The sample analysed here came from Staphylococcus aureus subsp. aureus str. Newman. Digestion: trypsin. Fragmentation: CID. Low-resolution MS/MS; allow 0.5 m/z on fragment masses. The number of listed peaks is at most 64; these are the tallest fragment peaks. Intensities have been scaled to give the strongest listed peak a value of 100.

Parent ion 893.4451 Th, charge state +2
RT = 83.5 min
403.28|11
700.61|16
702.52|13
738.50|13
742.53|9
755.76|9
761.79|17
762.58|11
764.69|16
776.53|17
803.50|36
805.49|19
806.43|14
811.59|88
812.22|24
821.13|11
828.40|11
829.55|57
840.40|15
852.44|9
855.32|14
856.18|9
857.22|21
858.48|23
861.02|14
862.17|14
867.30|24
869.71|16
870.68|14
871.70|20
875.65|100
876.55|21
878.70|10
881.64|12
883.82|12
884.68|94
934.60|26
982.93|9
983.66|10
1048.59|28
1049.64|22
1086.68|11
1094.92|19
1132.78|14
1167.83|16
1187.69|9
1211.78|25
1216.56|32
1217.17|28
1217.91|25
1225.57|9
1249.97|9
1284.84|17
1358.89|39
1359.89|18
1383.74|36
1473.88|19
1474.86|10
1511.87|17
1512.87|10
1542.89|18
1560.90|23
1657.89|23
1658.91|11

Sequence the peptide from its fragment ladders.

The neutral mass is 1784.876 Da for the 2+ precursor at m/z 893.4451.

From the C-terminus, the y series, with water plus one proton (19.018) as its origin:
y? 403.28: +384.26 = residues not identified by this step
y? 702.52: +299.24 = a gap that fits L/I + W (order open)
y? 803.50: +100.98 = T
y? 934.60: +131.10 = M
y? 1048.59: +113.99 = N
y? 1211.78: +163.19 = Y
y? 1358.89: +147.11 = F
y? 1473.88: +114.99 = D
y? 1560.90: +87.02 = S
y? 1657.89: +96.99 = P
The last y ion falls 127.99 short of MH+, which corresponds to K/Q

b ions, from the N-terminus, starting at a proton (1.007):
b? 738.50: +737.49 = residues not identified by this step
b? 852.44: +113.94 = N
b? 983.66: +131.22 = M
b? 1284.84: +301.18 = a gap that fits D + W (order open)
b? 1383.74: +98.90 = V
b? 1511.87: +128.13 = K/Q
How far from the last b ion to MH+ minus water? 256.00 = a gap consistent with K/Q + K/Q

Given the precursor mass, the b ion at 1284.84 and the y ion at 702.52 break bonds that are 200.47 apart: a gap that fits A + E, or L/I + S, or T + V (order open)

Sequence with mass gaps: (K/Q)PSDFYNMT<gap 200.47>V(K/Q)<gap 256.00>.

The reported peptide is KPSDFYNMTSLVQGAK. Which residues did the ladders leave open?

200.47 Da is SL, whose residues add up to 200.116.
256.00 Da is GAK, whose residues add up to 256.154.
The peptide's calculated mass is 1784.877 Da.

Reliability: very high, 99%
Ions assigned: 884.68 (precursor-18^2+), 811.59 (b15-18^2+), 829.55 (y15^2+), 1358.89 (y12), 803.50 (y8), 1383.74 (b12), 1048.59 (y10), 934.60 (y9), 1211.78 (y11), 1657.89 (y15), 1560.90 (y14), 1049.64 (y10 isotope), 1473.88 (y13), 1359.89 (y12 isotope), 1542.89 (y14-18), 1511.87 (b13), 1284.84 (b11), 702.52 (y7), 738.50 (b6), 403.28 (y4), 1658.91 (y15 isotope), 1474.86 (y13 isotope), 983.66 (b8), 1512.87 (b13 isotope), 852.44 (b7)